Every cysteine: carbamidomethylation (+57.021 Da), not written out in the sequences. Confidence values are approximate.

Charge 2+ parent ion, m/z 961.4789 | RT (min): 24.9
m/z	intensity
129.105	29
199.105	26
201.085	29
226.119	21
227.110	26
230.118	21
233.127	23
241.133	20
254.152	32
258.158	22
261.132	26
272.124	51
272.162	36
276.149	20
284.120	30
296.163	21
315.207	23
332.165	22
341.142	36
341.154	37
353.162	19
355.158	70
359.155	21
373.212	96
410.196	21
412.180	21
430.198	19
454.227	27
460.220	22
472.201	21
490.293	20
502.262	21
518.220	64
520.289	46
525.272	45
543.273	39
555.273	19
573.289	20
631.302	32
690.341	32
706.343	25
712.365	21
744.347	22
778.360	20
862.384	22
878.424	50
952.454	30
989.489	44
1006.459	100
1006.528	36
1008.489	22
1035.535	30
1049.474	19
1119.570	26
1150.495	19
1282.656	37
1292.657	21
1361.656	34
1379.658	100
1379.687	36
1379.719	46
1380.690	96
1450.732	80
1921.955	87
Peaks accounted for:
  373.212 y(3)
  706.343 y(6)
  878.424 y(8)
  1119.570 y(11)
  1282.656 y(12)
  1379.687 y(13)
  690.341 y(13)++
  1450.732 y(14)
  272.162 b(3)
  543.273 b(6)
  502.262 y(4)-H2O
  631.302 y(5)-H2O
  1361.656 y(13)-H2O
  254.152 b(3)-H2O
  454.227 b(5)-H2O
  525.272 b(6)-H2O
  1921.955 precursor
  272.124 AAE internal
  359.155 SAAE internal
Sequence: LSAAEAPYIGATAGEFPEK
Probability: 0.90
Modified residues: none
Chemical formula: C87H132N20O29
Theoretical neutral mass: 1920.9469 Da
Matched intensity: 36%
Backbone bonds with an ion: 8 of 18
Measured neutral mass: 1920.943 Da
Residues the ladder does not order: L1-A3, A4-E5, I9-A11, T12-A13, G14-F16, P17-K19

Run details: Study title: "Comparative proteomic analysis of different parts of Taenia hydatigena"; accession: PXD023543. Material from Taenia hydatigena was analysed. The protease here was trypsin. The peptides were measured on TripleTOF 5600.